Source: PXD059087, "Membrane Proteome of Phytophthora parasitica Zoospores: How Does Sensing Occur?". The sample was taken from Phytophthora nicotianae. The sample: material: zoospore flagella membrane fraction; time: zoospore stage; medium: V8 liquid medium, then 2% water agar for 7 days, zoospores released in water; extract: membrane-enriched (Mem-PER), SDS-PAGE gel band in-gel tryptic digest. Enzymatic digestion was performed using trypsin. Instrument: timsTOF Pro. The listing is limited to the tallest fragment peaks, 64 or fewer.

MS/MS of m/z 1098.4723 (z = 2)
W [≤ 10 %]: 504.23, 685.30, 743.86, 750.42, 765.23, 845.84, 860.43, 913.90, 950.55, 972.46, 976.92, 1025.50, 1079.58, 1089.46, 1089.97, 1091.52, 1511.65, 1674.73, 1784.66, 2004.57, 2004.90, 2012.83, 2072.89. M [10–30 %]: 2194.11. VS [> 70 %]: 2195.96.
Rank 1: SGVYDYPSPYWDC[Carbamidomethyl]VSDSAK - 60%
Observed mass: 2194.930 Da
Labelled peaks:
1089.97: prec-NH3++
1674.73: y14+
1511.65: y13+
1089.46: prec-H2O++
976.92: y16++